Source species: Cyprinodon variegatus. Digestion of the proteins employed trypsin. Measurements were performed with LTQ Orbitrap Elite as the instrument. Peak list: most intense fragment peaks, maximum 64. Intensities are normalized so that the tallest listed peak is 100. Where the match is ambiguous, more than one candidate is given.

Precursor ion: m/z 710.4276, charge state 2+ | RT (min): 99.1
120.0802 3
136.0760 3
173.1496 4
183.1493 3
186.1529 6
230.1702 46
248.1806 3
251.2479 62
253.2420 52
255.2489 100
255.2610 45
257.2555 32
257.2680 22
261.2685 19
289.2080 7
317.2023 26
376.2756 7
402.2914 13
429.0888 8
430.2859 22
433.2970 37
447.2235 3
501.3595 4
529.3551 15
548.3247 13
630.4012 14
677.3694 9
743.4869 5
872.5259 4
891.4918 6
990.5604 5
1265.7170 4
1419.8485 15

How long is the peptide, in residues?
Number of residues: 9.

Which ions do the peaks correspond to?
[(376.2756, "y1 +K[TMT6plex]"), (433.2970, "y2 +G"), (548.3247, "y3 +D"), (677.3694, "y4 +E"), (891.4918, "y6 +TI"), (990.5604, "y7 +V"), (317.2023, "b1 +[TMT6plex]-S"), (430.2859, "b2 +I"), (529.3551, "b3 +V"), (630.4012, "b4 +T"), (743.4869, "b5 +I"), (872.5259, "b6 +E"), (289.2080, "a1"), (402.2914, "a2"), (501.3595, "a3"), (1419.8485, "p"), (230.1702, "tag ion")]

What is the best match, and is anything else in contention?
1) [TMT6plex]-SIVTIEDGK[TMT6plex]: 99%

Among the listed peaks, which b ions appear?
b1, b2, b3, b4, b5 and b6.

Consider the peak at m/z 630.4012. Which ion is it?
m/z 630.4012 corresponds to b4, i.e. the first 4 residues (SIVT), charge 1+.

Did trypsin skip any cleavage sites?
It has none.

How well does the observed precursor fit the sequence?
The calculated m/z comes out at 710.4266, for an error of +1.4 ppm.